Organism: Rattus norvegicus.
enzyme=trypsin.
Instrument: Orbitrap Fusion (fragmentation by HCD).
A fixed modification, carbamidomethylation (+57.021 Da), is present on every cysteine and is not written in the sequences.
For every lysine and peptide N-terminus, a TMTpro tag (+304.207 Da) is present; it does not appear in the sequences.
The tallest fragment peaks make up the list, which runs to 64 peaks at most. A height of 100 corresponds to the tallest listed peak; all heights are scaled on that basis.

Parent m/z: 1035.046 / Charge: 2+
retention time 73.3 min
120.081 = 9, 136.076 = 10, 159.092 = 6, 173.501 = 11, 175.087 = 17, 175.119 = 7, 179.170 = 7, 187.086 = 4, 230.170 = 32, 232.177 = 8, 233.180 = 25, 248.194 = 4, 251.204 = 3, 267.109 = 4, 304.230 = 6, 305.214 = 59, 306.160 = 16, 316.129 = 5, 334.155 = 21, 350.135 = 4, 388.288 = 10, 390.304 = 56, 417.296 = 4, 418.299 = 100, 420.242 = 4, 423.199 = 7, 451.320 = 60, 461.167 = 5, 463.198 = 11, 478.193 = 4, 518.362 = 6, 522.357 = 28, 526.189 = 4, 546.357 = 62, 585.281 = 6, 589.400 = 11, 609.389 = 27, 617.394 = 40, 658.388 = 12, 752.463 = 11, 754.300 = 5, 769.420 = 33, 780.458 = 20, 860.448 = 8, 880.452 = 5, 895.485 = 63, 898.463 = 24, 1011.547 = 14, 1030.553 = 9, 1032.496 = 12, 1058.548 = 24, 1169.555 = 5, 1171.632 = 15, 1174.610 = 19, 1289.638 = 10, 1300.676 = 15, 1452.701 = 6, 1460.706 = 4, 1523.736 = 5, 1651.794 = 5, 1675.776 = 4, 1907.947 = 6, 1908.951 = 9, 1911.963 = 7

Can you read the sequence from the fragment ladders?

The precursor sits at m/z 1035.046 with charge 2+, so the neutral mass is 2068.077 Da.

Start at 19.018 (water plus a proton) and follow the y series from the C-terminus:
y1 451.320: +432.302 = K(+304.21)
y2 522.357: +71.037 = A
y3 609.389: +87.032 = S
y4 769.420: +160.031 = C(+57.02)
y5 898.463: +129.043 = E
y6 1011.547: +113.084 = L/I
y7 1174.610: +163.063 = Y
y8 1289.638: +115.028 = D
y9 1452.701: +163.063 = Y
y10 1523.736: +71.035 = A
y11 1651.794: +128.058 = Q
Intact peptide (MH+) less the final y ion: 417.29 = L/I with the terminal +304.21

The b series goes from the N-terminus, and its starting value is a proton (1.007):
b1 418.299: +417.292 = L/I with the terminal +304.21
b2 546.357: +128.058 = Q
b3 617.394: +71.037 = A
b4 780.458: +163.064 = Y
b5 895.485: +115.027 = D
b6 1058.548: +163.063 = Y
b7 1171.632: +113.084 = L/I
b8 1300.676: +129.044 = E
b9 1460.706: +160.030 = C(+57.02)
Beyond the last b ion, up to the whole peptide (MH+, less water): 590.37 = a gap, left open

Record: peptide IQAYDYLECSAK, matched; mass 2068.080 Da, calculated. Note that the steps do not separate L from I.

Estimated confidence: 99%
Fragment assignments:
imm. Y 136.076
intact tag 305.214
internal-AYD 350.135
a1 390.304
b1 418.299
y1 451.320
internal-QAYD 478.193
a2 518.362
y2 522.357
b2 546.357
a3 589.400
y3 609.389
b3 617.394
a4 752.463
y4 769.420
b4 780.458
y5-H2O 880.452
b5 895.485
y5 898.463
y6 1011.547
a6 1030.553
b6 1058.548
b7 1171.632
y7 1174.610
y8 1289.638
b8 1300.676
y9 1452.701
b9 1460.706
y10 1523.736
y11 1651.794